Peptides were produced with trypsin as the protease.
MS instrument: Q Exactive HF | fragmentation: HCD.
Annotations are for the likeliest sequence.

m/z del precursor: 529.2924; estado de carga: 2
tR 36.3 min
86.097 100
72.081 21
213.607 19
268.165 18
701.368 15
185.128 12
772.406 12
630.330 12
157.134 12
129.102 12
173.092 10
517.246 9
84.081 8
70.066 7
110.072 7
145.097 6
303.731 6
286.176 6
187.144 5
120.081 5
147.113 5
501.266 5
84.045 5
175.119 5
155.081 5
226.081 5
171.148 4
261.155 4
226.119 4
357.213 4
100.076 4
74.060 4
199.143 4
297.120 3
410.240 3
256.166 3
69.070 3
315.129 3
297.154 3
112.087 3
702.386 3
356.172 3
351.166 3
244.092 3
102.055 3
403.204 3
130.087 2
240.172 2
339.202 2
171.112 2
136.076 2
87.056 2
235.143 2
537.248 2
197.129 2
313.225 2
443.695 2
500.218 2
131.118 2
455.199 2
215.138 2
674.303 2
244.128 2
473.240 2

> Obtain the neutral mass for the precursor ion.
1056.570 Da, i.e. (m/z − 1.00728) × 2.

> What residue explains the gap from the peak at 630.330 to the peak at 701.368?
The gap comes to 71.038. The residue that fits is alanine (A), residue mass 71.037.

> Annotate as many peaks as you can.
  175.119 y1
  403.204 y3
  517.246 y4
  630.330 y5
  701.368 y6
  772.406 y7
  173.092 b2
  286.176 b3
  357.213 b4
  500.218 y4-NH3
  155.081 b2-H2O
  268.165 b3-H2O
  339.202 b4-H2O
  410.240 b5-H2O
  145.097 a2
  157.134 internal-IA-CO
  185.128 internal-IA
  187.144 internal-TI-CO
  197.129 internal-TI-H2O
  215.138 internal-TI
  256.166 internal-IAA
  74.060 immonium T
  86.097 immonium L/I
  87.056 immonium N
  112.087 immonium R-NH3

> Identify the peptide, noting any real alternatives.
ATIAAINNNR
Certainty: high

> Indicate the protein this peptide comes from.
Aminotransferase (R53137_KAKDMLNK_00131, A0ABN9YIY4), residues 52 to 61; the same sequence is also encoded elsewhere (other genes: 1).

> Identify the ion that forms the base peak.
The peak at m/z 86.097 comes from immonium L/I, that is, the immonium ion of leucine or isoleucine.